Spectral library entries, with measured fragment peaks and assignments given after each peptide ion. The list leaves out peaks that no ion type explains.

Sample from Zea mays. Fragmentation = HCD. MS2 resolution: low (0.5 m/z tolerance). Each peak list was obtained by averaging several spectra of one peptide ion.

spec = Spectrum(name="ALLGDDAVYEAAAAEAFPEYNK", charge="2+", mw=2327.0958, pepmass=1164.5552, peaks=[(157.11,8,"a2"),(185.11,9,"b2"),(261.26,10,"y2"),(424.34,18,"y3"),(470.33,8,"b5"),(553.38,6,"y4"),(567.38,7,"b6-H2O"),(585.36,5,"b6"),(632.40,9,"y5-H2O or y12-H2O++"),(633.37,13,"y5-NH3"),(638.39,9,"b7-H2O"),(650.42,100,"y5"),(651.41,35,"y5 isotope"),(656.38,11,"b7"),(755.48,7,"b8"),(797.50,22,"y6"),(798.48,10,"y6 isotope"),(868.47,14,"y7"),(869.49,7,"y7 isotope"),(997.54,12,"y8"),(998.56,7,"y8 isotope"),(1068.59,15,"y9"),(1069.62,8,"y9 isotope"),(1139.58,16,"y10"),(1140.60,10,"y10 isotope"),(1210.66,15,"y11"),(1211.66,9,"y11 isotope"),(1281.66,15,"y12"),(1282.67,10,"y12 isotope"),(1410.77,10,"y13"),(1411.73,7,"y13 isotope"),(1573.81,20,"y14"),(1574.79,22,"y14 isotope")])
Confidence in the match: 99%

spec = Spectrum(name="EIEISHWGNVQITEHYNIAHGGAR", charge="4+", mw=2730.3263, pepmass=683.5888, peaks=[(215.23,100,"a2"),(225.19,42,"b2-H2O"),(243.20,20,"b2"),(249.23,23,"y5++"),(354.20,21,"b3-H2O"),(360.26,57,"y4"),(467.37,16,"b4-H2O"),(497.35,56,"y5"),(498.35,13,"y5 isotope"),(548.55,70,"y10++"),(568.40,55,"y6"),(569.44,17,"y6 isotope"),(613.06,19,"y11++ or y17+++"),(654.56,12,"y12-H2O++"),(663.56,82,"y12++"),(675.27,13,"y18+++"),(679.31,15,"p-H2O++++"),(681.50,31,"y7"),(691.44,13,"b6-H2O"),(720.18,72,"y13++"),(749.87,23,"y20+++"),(784.12,38,"y14++"),(787.72,16,"y21+++"),(795.55,53,"y8"),(796.50,24,"y8 isotope"),(830.81,43,"y22+++"),(919.30,46,"y17++"),(934.53,16,"b8-H2O"),(958.56,62,"y9"),(959.58,30,"y9 isotope"),(1012.33,49,"y18++"),(1048.58,47,"b9-H2O"),(1049.59,30,"b9-H2O isotope"),(1066.57,16,"b9"),(1095.60,22,"y10"),(1147.62,18,"b10-H2O"),(1325.71,18,"y12")])
Confidence in the match: 99%

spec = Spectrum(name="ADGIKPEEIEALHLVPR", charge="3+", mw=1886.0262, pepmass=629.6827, peaks=[(175.19,22,"y1"),(187.17,15,"b2"),(244.18,34,"b3"),(272.28,41,"y2"),(311.35,88,"y5++"),(329.25,24,"a4"),(356.27,29,"b7++"),(371.35,41,"y3"),(372.40,12,"y3 isotope"),(403.52,14,"y7++"),(484.47,86,"y4"),(511.26,26,"y13+++"),(567.97,27,"y15+++"),(606.30,10,"y16+++"),(621.52,87,"y5"),(622.50,30,"y5 isotope"),(623.80,17,"p-H2O+++"),(653.56,11,"y11++"),(702.21,100,"y12++"),(734.59,28,"y6"),(735.57,11,"y6 isotope"),(757.24,9,"y13-H2O++"),(766.26,42,"y13++"),(805.61,35,"y7"),(806.61,15,"y7 isotope"),(813.56,34,"y14-H2O++"),(840.55,26,"b8"),(841.52,11,"b8 isotope"),(934.68,40,"y8"),(935.65,18,"y8 isotope"),(953.57,16,"b9"),(1047.69,16,"y9"),(1082.61,11,"b10"),(1153.64,15,"b11"),(1176.73,16,"y10"),(1266.69,14,"b12"),(1402.87,10,"y12")])
Confidence in the match: 99%